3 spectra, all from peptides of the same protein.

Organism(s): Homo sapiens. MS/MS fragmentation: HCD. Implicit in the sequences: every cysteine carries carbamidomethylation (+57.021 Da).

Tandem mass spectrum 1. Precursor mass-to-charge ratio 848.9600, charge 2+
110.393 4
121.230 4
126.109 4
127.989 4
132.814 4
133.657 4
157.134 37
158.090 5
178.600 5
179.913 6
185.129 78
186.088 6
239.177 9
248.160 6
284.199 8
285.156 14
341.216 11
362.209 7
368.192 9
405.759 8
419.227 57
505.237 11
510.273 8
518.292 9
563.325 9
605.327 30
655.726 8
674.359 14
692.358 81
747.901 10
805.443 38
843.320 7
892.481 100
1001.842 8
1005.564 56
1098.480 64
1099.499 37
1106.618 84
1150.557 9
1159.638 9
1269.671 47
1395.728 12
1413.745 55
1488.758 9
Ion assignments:
157.134: a2
185.129: b2
248.160: y2
284.199: b3
341.216: b4
362.209: y3
419.227: y4
518.292: y5
605.327: y6
674.359: b7-H2O
692.358: b7
747.901: y15-H2O²⁺
805.443: b8
892.481: b9
1005.564: b10
1106.618: y11
1269.671: y12
1395.728: y14-H2O
1413.745: y14
Candidate sequences: {"ALVGSYTLSLSSVGNTK": "99%"}

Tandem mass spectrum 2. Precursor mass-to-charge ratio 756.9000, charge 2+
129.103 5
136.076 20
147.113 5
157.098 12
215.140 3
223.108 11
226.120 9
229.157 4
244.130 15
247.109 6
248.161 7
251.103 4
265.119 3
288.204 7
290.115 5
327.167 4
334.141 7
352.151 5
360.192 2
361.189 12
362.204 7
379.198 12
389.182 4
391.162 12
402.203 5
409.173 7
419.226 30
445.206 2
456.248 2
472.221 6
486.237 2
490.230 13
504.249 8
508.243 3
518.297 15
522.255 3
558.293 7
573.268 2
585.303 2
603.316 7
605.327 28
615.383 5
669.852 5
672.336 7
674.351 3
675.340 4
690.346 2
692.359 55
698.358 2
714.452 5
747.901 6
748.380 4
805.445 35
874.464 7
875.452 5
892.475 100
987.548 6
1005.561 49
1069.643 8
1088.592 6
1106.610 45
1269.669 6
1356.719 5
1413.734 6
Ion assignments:
129.103: a2
136.076: imm. Y
147.113: y1
157.098: b2
215.140: int TL
223.108: int SY-CO
226.120: b3-H2O
244.130: b3
247.109: int YT-H2O
248.161: y2
251.103: int SY
265.119: int YT
334.141: int SYT-H2O
352.151: int SYT
362.204: y3
389.182: b4-H2O
402.203: y4-NH3
409.173: int GSYT
419.226: y4
490.230: b5-H2O
508.243: b5
518.297: y5
603.316: b6-H2O
605.327: y6
669.852: y13-H2O²⁺
674.351: y7-H2O
675.340: y7-NH3
690.346: b7-H2O
692.359: y7
698.358: y14-H2O²⁺
747.901: parent-H2O²⁺
805.445: y8
874.464: y9-H2O
875.452: y9-NH3
892.475: y9
987.548: y10-H2O
1005.561: y10
1088.592: y11-H2O
1106.610: y11
1269.669: y12
1413.734: y14
Candidate sequences: {"VGSYTLSLSSVGNTK": "99%"}

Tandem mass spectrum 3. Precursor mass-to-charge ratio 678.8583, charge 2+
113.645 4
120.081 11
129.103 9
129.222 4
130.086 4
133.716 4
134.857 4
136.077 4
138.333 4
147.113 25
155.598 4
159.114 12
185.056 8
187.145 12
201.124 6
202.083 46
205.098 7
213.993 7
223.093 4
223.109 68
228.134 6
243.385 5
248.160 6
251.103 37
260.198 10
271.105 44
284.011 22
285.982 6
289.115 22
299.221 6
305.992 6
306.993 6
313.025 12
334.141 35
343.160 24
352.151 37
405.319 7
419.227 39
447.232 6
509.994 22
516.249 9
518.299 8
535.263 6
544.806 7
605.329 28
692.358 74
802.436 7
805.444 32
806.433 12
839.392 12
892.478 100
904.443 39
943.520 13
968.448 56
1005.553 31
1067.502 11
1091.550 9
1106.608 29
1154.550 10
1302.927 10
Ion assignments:
129.103: y1-H2O
130.086: y1-NH3
136.077: imm. Y
147.113: y1
201.124: int LS
223.109: a2
248.160: y2
251.103: b2
334.141: b3-H2O
352.151: b3
419.227: y4
518.299: y5
544.806: y11-H2O²⁺
605.329: y6
692.358: y7
805.444: y8
892.478: y9
1005.553: y10
1091.550: b11-H2O
1106.608: y11
Candidate sequences: {"SYTLSLSSVGNTK": "99%"}

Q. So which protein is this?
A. Anillin (ANLN, Q9NQW6).

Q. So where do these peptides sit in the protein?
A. ALVGSYTLSLSSVGNTK (940-956), VGSYTLSLSSVGNTK (942-956), SYTLSLSSVGNTK (944-956).

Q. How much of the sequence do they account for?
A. 2% of the sequence (17 out of 1124 residues).